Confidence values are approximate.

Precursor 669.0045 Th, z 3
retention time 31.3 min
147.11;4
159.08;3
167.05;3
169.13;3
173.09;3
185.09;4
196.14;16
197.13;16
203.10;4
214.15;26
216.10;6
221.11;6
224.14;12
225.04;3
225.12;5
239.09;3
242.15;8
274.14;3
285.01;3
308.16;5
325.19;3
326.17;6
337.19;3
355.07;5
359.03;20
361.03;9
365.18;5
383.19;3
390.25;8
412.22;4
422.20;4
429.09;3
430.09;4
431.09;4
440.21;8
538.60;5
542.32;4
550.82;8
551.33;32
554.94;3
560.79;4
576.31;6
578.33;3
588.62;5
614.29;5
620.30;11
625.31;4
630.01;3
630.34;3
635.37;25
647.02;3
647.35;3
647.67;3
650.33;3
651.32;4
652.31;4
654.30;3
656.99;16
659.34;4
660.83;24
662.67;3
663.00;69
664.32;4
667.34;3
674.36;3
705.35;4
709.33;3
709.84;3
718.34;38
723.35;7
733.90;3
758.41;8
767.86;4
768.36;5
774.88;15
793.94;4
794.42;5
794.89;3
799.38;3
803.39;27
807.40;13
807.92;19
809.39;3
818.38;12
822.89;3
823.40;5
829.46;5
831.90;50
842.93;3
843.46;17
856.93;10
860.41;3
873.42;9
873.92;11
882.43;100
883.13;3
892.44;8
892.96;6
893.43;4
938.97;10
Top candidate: QLTGGLDAERASTEADRSK
Probability correct: 0.99
Lower-ranked matches: nothing close
Mods: none | Elemental formula: C80H137N27O33 | Calculated mass: 2003.9872 Da | Explained intensity: 54% | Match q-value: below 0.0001 | Source protein: Eukaryotic translation initiation factor 4 gamma 3 (Eif4g3, Q80XI3) | Protein positions: 1173-1191 | Protein's organism: Mus musculus | Residues the ladder does not order: R10-A11, S12-T13, A15-D16, R17-S18
Assigned peaks: 147.11 [y1]; 159.08 [int. TG]; 214.15 [a2]; 216.10 [int. TGG]; 224.14 [b2-H2O]; 225.12 [b2-NH3]; 242.15 [b2]; 325.19 [b3-H2O]; 326.17 [b3-NH3]; 383.19 [b4-NH3]; 390.25 [y3]; 440.21 [b5-NH3]; 554.94 [y16^3+]; 560.79 [y10^2+]; 576.31 [y5]; 625.31 [y11^2+]; 660.83 [y12^2+]; 663.00 [prec-H2O^3+]; 667.34 [b7-H2O]; 705.35 [y6]; 709.33 [y13-H2O^2+]; 709.84 [y13-NH3^2+]; 718.34 [y13^2+]; 774.88 [y14^2+]; 794.89 [y15-NH3^2+]; 799.38 [b16-H2O^2+]; 803.39 [y15^2+]; 822.89 [y16-H2O^2+]; 823.40 [y16-NH3^2+]; 831.90 [y16^2+]; 873.42 [y17-H2O^2+]; 873.92 [y17-NH3^2+]; 882.43 [y17^2+]; 893.43 [y8]; 938.97 [y18^2+]

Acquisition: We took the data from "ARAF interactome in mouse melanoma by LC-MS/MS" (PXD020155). Biological source: Mus musculus. Protein digestion was performed with trypsin. The spectra come from Q Exactive HF-X, and fragmentation was by HCD.